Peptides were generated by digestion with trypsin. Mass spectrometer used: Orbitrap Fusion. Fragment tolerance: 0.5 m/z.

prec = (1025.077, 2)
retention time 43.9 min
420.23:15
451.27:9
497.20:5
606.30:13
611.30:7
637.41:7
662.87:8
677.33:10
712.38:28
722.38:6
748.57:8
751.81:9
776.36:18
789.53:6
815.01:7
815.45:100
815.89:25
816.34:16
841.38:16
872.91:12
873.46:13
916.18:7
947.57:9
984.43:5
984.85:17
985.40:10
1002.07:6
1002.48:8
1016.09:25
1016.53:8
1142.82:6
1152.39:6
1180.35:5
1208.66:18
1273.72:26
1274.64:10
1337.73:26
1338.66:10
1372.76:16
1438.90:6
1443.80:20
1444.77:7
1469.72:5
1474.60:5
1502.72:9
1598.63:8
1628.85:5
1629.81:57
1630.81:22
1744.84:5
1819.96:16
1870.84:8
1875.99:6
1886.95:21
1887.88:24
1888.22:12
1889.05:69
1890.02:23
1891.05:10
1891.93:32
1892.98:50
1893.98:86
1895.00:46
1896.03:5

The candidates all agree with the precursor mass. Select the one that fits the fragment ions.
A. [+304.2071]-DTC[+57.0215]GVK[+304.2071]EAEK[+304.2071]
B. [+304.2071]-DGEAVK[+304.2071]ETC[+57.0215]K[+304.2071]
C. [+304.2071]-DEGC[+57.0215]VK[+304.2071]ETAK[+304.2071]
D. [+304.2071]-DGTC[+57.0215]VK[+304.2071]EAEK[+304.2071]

B, sequence [+304.2071]-DGEAVK[+304.2071]ETC[+57.0215]K[+304.2071].

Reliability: confident
Labelled peaks: 420.23 b1 | 451.27 y1 | 606.30 b3 | 611.30 y2 | 637.41 y5^2 | 677.33 b4 | 712.38 y3 | 722.38 y7^2 | 776.36 b5 | 815.45 y9^2 | 841.38 y4 | 1016.09 precursor-H2O^2 | 1208.66 b6 | 1273.72 y5 | 1274.64 y5+i | 1337.73 b7 | 1338.66 b7+i | 1372.76 y6 | 1438.90 b8 | 1443.80 y7 | 1444.77 y7+i | 1629.81 y9 | 1630.81 y9+i